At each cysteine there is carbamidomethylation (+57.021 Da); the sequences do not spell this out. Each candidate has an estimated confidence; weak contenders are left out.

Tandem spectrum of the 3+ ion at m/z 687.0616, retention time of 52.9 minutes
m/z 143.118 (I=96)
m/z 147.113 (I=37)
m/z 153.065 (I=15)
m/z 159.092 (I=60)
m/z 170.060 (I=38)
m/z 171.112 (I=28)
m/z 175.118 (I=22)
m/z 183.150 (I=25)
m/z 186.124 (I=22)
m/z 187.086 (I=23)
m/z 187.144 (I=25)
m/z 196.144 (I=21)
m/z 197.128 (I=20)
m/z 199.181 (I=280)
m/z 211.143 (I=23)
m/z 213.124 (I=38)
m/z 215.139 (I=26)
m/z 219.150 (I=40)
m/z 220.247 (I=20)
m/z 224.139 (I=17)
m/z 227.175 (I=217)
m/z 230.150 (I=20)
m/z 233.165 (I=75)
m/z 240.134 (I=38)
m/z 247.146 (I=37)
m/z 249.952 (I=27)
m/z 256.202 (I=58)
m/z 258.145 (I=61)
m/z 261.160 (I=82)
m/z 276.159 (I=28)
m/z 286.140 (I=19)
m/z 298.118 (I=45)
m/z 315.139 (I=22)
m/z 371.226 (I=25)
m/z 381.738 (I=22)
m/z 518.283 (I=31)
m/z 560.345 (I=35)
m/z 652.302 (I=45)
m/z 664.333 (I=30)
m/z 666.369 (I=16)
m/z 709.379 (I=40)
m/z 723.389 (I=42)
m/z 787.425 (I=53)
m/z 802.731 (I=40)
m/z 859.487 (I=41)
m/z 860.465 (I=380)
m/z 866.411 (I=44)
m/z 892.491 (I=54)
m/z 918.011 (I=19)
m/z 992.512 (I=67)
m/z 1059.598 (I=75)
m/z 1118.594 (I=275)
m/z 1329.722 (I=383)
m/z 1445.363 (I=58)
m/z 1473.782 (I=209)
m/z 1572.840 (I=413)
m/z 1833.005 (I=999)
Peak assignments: 147.11 = y1 | 276.16 = y2 | 518.28 = y4 | 1329.72 = y11 | 1473.78 = y13 | 1572.84 = y14 | 860.47 = y15^2 | 1833.01 = y16 | 227.18 = b2 | 258.15 = y2-18 | 371.23 = y3-18 | 199.18 = a2 | 183.15 = int. PI-28 | 211.14 = int. PI | 219.15 = int. FV-28 | 233.17 = int. IF-28 | 247.15 = int. FV | 261.16 = int. IF
Matches: {"IIIFVGSPIKESEKELEK": "high, 90%"}
Modified residues: none | Precursor error: +0.8 ppm | Matched intensity: 67% | Protein's organism: Candida albicans | Order not fixed by the main ion series: G6-S7, P8-K14, E15-L16

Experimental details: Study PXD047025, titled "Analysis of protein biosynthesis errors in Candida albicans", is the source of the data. The sample analysed here came from Candida albicans. Proteolysis: trypsin. Tandem mass spectra were obtained on Q Exactive.